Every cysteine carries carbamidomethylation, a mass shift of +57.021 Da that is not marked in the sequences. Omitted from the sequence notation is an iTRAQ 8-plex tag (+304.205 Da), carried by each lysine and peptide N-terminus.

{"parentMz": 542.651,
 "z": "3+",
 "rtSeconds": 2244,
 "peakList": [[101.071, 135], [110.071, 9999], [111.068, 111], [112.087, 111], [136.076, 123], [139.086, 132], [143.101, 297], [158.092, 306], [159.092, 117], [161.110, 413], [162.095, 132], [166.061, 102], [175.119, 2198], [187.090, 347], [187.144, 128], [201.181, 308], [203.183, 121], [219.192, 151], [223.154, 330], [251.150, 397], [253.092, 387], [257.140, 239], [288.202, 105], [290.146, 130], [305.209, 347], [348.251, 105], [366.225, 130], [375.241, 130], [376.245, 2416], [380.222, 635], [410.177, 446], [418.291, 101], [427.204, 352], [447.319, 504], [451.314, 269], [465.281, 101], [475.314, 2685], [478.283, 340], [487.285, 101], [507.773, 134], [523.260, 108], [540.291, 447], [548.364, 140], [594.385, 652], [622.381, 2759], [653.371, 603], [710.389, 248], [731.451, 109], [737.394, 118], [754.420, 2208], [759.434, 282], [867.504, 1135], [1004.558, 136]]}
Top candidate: AVFHITLLHDR, 99%
Bond coverage: 10 of 10
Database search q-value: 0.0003
Protein's organism: Ctenopharyngodon idella
Precursor neutral mass: 1624.931 Da
Order not fixed by the main ion series: none
Annotation: 110.071 Imm-H | 112.087 Imm-R-NH3 | 158.092 y1-NH3 | 175.119 y1 | 223.154 HI-CO internal | 251.150 HI internal | 253.092 HD internal | 290.146 y2 | 305.209 cleaved tag | 348.251 a1 | 376.245 b1 | 380.222 b4++ | 410.177 y3-NH3 | 427.204 y3 | 447.319 a2 | 465.281 HITL internal | 475.314 b2 | 478.283 b6-H2O++ | 487.285 b6++ | 523.260 y4-NH3 | 540.291 y4 | 594.385 a3 | 622.381 b3 | 653.371 y5 | 731.451 a4 | 737.394 y6-NH3 | 754.420 y6 | 759.434 b4 | 867.504 y7 | 1004.558 y8

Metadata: Cleavage enzyme: trypsin. Mass spectrometer used: Q Exactive.